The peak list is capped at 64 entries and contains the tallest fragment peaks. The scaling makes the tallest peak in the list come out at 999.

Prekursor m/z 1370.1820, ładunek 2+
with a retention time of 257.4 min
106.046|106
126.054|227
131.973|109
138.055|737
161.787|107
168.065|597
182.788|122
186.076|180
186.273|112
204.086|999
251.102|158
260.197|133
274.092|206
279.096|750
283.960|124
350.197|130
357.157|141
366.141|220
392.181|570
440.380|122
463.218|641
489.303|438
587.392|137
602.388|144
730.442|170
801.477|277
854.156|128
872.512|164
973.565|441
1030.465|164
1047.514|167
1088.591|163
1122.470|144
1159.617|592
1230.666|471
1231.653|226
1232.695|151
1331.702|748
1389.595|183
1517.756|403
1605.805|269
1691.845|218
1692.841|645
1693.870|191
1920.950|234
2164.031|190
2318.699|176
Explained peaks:
260.20 → y2
489.30 → y4
602.39 → y5
730.44 → y6
801.48 → y7
872.51 → y8
973.57 → y9
1088.59 → y10
1159.62 → y11
1230.67 → y12
1331.70 → y13
1691.85 → y16
279.10 → b2
392.18 → b3
463.22 → b4
1047.51 → b9
1030.47 → b9-NH3
251.10 → a2
1692.84 → y16 iso1
Best hit: DYIALNEDLSSWTAADTAAQITQLK at M+1
Confidence: probable
PTMs: none
Elemental formula: C120H188N30O43
Explained intensity: 51%

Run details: Taxon: Homo sapiens. Experimental condition: fraction: 09. For these spectra the fragmentation method was HCD.